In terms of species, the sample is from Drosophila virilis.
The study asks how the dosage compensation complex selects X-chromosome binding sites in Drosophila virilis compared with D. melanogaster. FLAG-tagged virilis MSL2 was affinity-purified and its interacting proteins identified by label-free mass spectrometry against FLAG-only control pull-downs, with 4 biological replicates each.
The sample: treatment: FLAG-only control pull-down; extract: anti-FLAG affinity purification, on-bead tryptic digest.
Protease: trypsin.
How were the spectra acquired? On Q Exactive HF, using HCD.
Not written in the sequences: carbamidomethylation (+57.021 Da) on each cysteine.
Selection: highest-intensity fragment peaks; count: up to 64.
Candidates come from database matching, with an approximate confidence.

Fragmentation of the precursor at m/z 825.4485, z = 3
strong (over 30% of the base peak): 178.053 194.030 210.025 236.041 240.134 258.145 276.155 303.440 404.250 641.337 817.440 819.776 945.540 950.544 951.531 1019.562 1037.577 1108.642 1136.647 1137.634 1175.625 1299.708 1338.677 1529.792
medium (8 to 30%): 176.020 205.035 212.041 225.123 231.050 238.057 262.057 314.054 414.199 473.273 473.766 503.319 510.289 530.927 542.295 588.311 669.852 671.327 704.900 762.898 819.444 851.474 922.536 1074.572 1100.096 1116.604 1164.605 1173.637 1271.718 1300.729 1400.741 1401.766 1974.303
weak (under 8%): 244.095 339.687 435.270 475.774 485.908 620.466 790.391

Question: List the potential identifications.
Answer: [+42.0106]-SLGNARPLVSVYTEKNEAVKEK, very strong, 99%

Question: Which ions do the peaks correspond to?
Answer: 1136.647 -> b11, 1037.577 -> b10, 258.145 -> y2-H2O, 950.544 -> b9, 1299.708 -> b12, 819.776 -> parent-NH3 3+, 404.250 -> y3, 276.155 -> y2, 817.440 -> y7, 1338.677 -> y11, 1175.625 -> y10, 641.337 -> b6, 1019.562 -> b10-H2O, 945.540 -> y8, 1529.792 -> b14, 1108.642 -> a11, 1074.572 -> y9, 851.474 -> b8, 1400.741 -> b13, 588.311 -> y10 2+, 225.123 -> b2-H2O, 819.444 -> parent-H2O 3+, 473.273 -> y8 2+, 1164.605 -> b21 2+, 1100.096 -> b20 2+, 1116.604 -> y20 2+, 1271.718 -> a12, 414.199 -> b4, 669.852 -> y11 2+, 762.898 -> y13 2+, 510.289 -> b10-H2O 2+, 503.319 -> y4, 244.095 -> int. NE, 475.774 -> b9 2+

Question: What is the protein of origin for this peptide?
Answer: Large ribosomal subunit protein uL4 C-terminal domain-containing protein (Dvir\GJ10395, B4M6G6), residues 2 to 23.

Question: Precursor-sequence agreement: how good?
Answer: m/z calculated: 825.4465. Resulting error: +2.4 ppm.

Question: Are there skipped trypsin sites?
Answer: The sequence shows 2: after K15 and K20.

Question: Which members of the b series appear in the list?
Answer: b4, b6, b8, b9, b10, b11, b12, b13, b14, b20 and b21.